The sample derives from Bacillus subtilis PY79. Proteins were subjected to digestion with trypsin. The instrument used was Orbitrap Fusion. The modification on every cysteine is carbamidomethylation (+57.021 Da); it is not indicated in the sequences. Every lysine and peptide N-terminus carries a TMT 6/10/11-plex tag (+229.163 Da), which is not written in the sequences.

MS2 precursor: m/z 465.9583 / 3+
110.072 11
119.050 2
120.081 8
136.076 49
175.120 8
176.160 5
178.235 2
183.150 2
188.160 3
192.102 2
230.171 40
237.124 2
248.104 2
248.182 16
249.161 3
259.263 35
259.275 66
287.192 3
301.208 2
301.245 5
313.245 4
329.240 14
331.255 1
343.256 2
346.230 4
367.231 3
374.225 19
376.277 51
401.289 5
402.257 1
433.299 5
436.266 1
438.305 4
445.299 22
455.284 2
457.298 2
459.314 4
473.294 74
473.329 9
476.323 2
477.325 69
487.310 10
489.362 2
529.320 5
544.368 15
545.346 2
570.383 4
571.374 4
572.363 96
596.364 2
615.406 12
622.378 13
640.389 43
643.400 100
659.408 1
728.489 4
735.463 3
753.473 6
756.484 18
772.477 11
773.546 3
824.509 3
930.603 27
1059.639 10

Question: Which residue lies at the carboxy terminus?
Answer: Lysine [K].

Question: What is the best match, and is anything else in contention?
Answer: GSVVALYTK (confident)

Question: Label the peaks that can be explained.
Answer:
y1	376.277
y2	477.325
y3	640.389
y4	753.473
y5	824.509
b1	287.192
b2	374.225
b3	473.294
b4	572.363
b5	643.400
b6	756.484
y2-H2O	459.314
y3-H2O	622.378
y4-H2O	735.463
b3-H2O	455.284
a2	346.230
a3	445.299
a4	544.368
a5	615.406
a6	728.489
imm. Y	136.076
cleaved tag	230.171

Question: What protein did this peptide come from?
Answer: Surfactin synthase subunit 3 (srfAC, Q08787), residues 514 to 522.

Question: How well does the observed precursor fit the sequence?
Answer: Against the calculated m/z of 465.9586, the error is -0.6 ppm.

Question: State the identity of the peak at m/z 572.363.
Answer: That's b4 at m/z 572.363, in other words the first 4 residues (GSVV), charge 1+.

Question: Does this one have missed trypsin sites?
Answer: Missed sites: 0.